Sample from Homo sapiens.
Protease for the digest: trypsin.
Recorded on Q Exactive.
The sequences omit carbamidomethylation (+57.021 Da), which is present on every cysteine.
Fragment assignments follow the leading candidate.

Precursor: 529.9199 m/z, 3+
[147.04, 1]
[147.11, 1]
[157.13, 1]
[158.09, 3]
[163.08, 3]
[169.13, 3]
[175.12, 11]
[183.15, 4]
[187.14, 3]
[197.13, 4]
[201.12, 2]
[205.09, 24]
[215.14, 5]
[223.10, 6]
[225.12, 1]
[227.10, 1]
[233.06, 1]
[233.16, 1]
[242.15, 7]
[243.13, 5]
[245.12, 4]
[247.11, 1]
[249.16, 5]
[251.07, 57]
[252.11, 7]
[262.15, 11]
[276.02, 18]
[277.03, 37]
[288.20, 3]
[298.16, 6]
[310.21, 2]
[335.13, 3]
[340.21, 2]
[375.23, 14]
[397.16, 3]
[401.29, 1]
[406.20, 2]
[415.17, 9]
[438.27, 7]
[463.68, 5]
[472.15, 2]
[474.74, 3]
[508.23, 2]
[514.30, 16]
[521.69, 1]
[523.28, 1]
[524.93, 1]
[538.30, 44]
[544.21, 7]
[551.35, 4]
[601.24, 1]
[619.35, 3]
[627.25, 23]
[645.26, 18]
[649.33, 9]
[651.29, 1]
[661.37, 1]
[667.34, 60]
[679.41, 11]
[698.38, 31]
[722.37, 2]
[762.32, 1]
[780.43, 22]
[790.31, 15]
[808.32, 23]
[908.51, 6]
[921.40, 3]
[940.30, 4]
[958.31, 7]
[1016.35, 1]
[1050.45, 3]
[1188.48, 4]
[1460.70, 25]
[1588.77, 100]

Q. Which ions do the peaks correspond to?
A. [(175.12, "y1"), (262.15, "y2"), (375.23, "y3"), (538.30, "y4"), (667.34, "y5"), (252.11, "b2"), (415.17, "b3"), (544.21, "b4"), (645.26, "b5"), (808.32, "b6"), (921.40, "b7"), (1050.45, "b8"), (158.09, "y1-NH3"), (245.12, "y2-NH3"), (649.33, "y5-H2O"), (397.16, "b3-H2O"), (627.25, "b5-H2O"), (790.31, "b6-H2O"), (406.20, "internal YLE")]

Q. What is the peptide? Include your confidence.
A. HNYETYLEYISR
Confidence in the match: 99%

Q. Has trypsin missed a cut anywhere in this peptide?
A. No missed sites.

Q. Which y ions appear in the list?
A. y1, y2, y3, y4 and y5.

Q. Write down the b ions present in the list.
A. b2, b3, b4, b5, b6, b7 and b8.